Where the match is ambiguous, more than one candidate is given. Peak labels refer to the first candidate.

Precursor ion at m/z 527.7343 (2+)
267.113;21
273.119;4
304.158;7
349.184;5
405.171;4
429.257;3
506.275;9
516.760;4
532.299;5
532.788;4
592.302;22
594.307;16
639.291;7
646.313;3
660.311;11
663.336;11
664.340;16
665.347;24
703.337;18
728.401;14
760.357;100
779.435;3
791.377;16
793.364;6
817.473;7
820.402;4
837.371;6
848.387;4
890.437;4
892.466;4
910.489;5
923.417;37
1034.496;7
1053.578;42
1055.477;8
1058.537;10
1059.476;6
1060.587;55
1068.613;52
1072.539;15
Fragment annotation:
m/z 304.158: y2+
m/z 646.313: y5+
m/z 703.337: y6+
m/z 760.357: y7+
m/z 923.417: y8+
m/z 267.113: a2+
Call: MYGGQVDER (very high)
Mods: none
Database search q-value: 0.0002
Protein: Serine/threonine-protein kinase SIK3 (Sik3, Q6P4S6)
Residues: 709-717
Neutral mass: 1053.454 Da
Order not shown by the fragments: Q5-D7, E8-R9

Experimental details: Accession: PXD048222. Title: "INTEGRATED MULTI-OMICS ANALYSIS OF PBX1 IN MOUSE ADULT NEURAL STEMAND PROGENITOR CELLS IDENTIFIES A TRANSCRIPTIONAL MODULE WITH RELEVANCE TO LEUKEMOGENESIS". Source organism: Mus musculus. Digestion enzyme: trypsin. MS/MS acquired on timsTOF Pro 2. Processing: isotope clusters collapsed and converted to charge 1; other peaks left as measured.